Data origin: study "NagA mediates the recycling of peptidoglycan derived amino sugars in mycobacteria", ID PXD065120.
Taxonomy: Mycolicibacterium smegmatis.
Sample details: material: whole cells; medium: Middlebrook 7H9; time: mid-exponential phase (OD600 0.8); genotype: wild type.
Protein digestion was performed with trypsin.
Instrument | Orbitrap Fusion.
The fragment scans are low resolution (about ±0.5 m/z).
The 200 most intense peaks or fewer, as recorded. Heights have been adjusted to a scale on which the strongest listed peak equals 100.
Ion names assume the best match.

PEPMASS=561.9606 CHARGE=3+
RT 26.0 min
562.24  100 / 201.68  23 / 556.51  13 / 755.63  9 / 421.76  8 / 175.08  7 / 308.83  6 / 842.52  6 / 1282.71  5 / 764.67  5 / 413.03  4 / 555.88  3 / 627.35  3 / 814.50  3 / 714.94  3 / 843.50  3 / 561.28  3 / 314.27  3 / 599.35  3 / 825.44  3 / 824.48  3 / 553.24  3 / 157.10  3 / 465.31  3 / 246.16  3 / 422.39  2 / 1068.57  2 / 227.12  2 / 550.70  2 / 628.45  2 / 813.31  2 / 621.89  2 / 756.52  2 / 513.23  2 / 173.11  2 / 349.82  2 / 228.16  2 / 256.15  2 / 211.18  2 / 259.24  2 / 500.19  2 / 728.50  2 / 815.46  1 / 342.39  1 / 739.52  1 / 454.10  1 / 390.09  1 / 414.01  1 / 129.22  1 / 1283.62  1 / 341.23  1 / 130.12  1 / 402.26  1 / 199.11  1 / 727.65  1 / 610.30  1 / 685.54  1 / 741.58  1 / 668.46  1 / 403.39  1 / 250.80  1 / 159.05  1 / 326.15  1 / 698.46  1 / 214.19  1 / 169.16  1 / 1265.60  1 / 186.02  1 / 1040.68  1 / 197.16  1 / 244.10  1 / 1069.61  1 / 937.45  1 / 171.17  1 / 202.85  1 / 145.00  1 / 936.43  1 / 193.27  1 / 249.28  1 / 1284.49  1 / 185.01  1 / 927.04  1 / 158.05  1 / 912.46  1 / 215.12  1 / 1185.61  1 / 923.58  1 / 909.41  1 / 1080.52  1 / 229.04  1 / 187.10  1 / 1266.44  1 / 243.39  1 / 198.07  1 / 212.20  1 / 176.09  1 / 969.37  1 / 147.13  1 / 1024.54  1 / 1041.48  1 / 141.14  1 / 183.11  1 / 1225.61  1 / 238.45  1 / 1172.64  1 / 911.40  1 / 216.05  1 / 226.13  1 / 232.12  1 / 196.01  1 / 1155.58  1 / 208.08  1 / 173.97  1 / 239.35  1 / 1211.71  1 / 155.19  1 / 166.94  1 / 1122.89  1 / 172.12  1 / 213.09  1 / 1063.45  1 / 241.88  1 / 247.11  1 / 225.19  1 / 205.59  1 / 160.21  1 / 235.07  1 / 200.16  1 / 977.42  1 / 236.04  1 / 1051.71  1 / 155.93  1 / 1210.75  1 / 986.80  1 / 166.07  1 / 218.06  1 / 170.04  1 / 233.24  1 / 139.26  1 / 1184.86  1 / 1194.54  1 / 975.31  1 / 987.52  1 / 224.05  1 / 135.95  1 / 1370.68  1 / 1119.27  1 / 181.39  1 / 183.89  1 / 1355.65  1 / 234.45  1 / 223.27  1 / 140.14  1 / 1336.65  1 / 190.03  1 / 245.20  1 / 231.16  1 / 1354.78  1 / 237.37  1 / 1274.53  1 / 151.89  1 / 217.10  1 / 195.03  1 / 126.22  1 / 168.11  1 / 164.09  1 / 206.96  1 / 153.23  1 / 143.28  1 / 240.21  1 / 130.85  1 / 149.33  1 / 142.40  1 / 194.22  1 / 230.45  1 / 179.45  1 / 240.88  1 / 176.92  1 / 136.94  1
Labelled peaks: a(1) (129.22); y(1) (175.08); y(3)^2 (201.68); b(2) (256.15); y(4)^2 (259.24); y(5)^2 (308.83); b(6)^2 (349.82); y(3) (402.26); y(8)^2 (465.31); b(4) (513.23); y(5)-NH3 (599.35); y(12)^2 (621.89); b(5) (627.35); b(6) (698.46); y(13)^2 (714.94); y(6)-NH3 (728.50); b(14)^2 (755.63); y(14)^2 (764.67); b(10) (1068.57); b(10) M+1 (1069.61); b(12) (1282.71); b(12) M+1 (1283.62)
Putative peptide: RVWANAGSPEVDARR - 98%
PTMs: none | Chemical formula: C71H114N26O22 | Monoisotopic mass: 1682.8601 Da | Precursor mass error: -0.1 ppm | Share of listed intensity explained: 26% | Backbone bonds with an ion: 11 of 14 | Source protein: 3-oxoacyl-[acyl-carrier-protein] synthase 2 (MSMEG_4328, A0R0B5) | Protein positions: 92-106 | Protein's organism: Mycolicibacterium smegmatis | Order taken from the database: S8-E10, A13-R14